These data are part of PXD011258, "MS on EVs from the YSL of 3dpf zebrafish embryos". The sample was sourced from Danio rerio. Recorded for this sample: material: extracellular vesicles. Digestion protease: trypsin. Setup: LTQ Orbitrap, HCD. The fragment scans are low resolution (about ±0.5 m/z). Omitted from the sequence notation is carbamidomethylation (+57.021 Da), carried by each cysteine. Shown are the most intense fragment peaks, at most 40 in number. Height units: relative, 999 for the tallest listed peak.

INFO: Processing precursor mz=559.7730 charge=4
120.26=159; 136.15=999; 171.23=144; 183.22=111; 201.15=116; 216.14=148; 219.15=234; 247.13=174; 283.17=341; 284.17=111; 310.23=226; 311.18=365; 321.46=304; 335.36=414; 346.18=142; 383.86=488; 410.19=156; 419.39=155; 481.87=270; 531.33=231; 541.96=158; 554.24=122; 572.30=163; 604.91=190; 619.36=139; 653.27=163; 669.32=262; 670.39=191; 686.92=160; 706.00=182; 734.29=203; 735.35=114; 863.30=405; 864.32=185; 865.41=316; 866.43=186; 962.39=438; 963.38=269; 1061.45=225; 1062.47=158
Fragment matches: 619.36 is y5, 734.29 is y6, 863.30 is y7, 962.39 is y8, 481.87 is y8^2, 1061.45 is y9, 531.33 is y9^2, 572.30 is b5, 669.32 is b6, 335.36 is b6^2, 383.86 is b7^2, 865.41 is b8, 554.24 is b5-H2O, 310.23 is y2 or y5^2, 604.91 is y10^2 or b16^3, 136.15 is Y immonium, 735.35 is y6 isotope, 864.32 is y7 isotope, 866.43 is b8 isotope, 963.38 is y8 isotope, 1062.47 is y9 isotope
Proposed sequence: YLHTGPPVYFVVEDGHDYK (99%)
PTMs: none
Molecular formula: C106H146N24O30
Error: -0.3 ppm
Matched intensity: 63%
Bond coverage: 9 of 18
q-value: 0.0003
Protein's organism: Danio rerio
Observed mass: 2235.063 Da
Order not fixed by the main ion series: Y1-G5, Y9-F10, G15-K19